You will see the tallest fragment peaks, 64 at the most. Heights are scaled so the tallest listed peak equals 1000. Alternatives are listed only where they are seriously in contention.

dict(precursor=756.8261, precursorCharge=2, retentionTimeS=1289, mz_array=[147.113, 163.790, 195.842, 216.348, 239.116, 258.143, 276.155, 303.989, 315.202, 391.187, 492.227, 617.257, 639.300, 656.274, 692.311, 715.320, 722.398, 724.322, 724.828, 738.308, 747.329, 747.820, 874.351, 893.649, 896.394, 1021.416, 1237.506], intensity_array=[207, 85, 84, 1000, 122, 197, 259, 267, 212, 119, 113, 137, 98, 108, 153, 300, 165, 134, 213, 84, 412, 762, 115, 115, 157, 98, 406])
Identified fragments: 147.113 (y1) | 258.143 (y2-H2O) | 276.155 (y2) | 391.187 (y3) | 492.227 (y4) | 617.257 (b5) | 639.300 (y5) | 692.311 (y11^2+) | 747.820 (precursor-H2O^2+) | 874.351 (b7) | 896.394 (y7) | 1021.416 (b8) | 1237.506 (b10)
First choice: ERTDDEQFTDEK
Probability: 0.99
Modified residues: none | Monoisotopic mass: 1511.6376 Da | Precursor mass error: +0.0 ppm | Protein: Calcium binding protein 39 like (CAB39L, F1MMV6) | Organism: Bos taurus | Neutral mass: 1511.638 Da | Order not fixed by the main ion series: R2-D5, E6-Q7

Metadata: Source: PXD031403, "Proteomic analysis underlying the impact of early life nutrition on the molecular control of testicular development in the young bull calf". The sample under study is from Bos taurus. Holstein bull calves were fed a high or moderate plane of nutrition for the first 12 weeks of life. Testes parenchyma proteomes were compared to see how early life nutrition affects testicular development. Sample details: material: testes parenchyma. Proteolytic enzyme: trypsin. Spectra were acquired by HCD fragmentation; the instrument was Q Exactive.